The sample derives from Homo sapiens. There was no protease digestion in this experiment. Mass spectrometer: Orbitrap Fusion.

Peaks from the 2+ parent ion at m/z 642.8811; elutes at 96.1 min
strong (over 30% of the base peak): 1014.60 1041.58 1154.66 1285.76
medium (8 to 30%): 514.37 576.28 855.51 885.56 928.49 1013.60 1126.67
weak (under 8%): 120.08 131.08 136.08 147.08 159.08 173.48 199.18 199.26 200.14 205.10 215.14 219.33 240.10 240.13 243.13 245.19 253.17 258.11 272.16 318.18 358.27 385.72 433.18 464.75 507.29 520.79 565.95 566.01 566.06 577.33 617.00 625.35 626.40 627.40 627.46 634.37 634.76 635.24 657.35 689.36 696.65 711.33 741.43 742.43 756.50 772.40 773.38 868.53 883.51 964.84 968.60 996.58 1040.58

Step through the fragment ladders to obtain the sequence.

For precursor m/z 642.8811 and charge 2+: neutral mass 1283.748 Da.

y series, C-terminal residue first, counted from water plus a proton (19.018):
y2 245.19: +226.17 = maybe L/I + L/I
y3 358.27: +113.08 = L/I
y4 514.37: +156.10 = R
y5 627.46: +113.09 = L/I
y6 756.50: +129.04 = E
y8 1013.60: +257.10 = perhaps A + W, or E + Q (order unknown)
y9 1126.67: +113.07 = L/I
Remaining mass between the last y ion and MH+: 158.08 = perhaps A + S, or G + T (order unknown)

b series | from N-terminus | start H+ (1.007):
b2 159.08: +158.07 = perhaps A + S, or G + T (order unknown)
b3 272.16: +113.08 = L/I
b(n) 1040.58: +768.42 = an unread stretch
Last b -> MH+ - H2O (whole peptide): 226.16 = maybe L/I + L/I

These steps get as far as {158.07}L{257.10}ELRL{226.17}, leaving the gaps open. Read L as L or I.

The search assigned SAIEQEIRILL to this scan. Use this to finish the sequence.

SA weighs 158.069, for the gap of 158.07.
EQ weighs 257.101, for the gap of 257.10.
LL weighs 226.168, for the gap of 226.17.
Calculated mass 1283.745 Da; observed 1283.748 Da.

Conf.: 99%
Explained peaks:
a2	131.08
b2	159.08
y2	245.19
b3	272.16
y3	358.27
y4	514.37
b9^2+	520.79
b10^2+	577.33
y5	627.46
p-NH3^2+	634.37
y6	756.50
y8-NH3	996.58
y8	1013.60
b9	1040.58
y9	1126.67